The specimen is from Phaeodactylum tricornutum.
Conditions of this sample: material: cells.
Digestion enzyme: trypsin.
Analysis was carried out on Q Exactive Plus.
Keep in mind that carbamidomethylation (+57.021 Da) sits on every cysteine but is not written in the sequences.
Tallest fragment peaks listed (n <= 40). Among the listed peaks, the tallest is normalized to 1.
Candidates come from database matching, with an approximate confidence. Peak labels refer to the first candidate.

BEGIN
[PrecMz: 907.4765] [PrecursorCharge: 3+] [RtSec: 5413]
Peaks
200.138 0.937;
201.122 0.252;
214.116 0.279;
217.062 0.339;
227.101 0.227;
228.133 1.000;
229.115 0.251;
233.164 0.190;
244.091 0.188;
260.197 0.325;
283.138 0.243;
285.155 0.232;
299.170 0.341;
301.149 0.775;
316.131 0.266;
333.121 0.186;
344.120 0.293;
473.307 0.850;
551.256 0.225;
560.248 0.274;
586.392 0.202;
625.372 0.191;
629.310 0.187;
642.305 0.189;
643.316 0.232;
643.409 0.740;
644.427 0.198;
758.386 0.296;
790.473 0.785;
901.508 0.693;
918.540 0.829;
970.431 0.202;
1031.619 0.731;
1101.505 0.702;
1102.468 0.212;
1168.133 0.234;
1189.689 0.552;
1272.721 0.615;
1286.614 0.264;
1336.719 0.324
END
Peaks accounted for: 260.197 y(2), 473.307 y(4), 586.392 y(5), 643.409 y(6), 790.473 y(7), 918.540 y(8), 1031.619 y(9), 1189.689 y(11), 1336.719 y(12), 228.133 b(2), 299.170 b(3), 560.248 b(5), 758.386 b(7), 1101.505 b(10), 901.508 y(8)-NH3, 1272.721 y(12)-CH4SO, 200.138 a(2), 214.116 int. VN, 285.155 int. GIN, 333.121 int. ANM(ox), 344.120 int. NND
Sequence: NIANM(ox)VVNNDLAVM(ox)SAIQFGINVLK (confident)
Elemental formula: C118H198N32O37S2 | Share of listed intensity explained: 70% | Bonds covered: 14 of 24 | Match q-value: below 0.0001 | Stretches of unproven order: N1-I2, N4-M5, N8-D10, L11-V13, S15-A16, N22-V23, L24-K25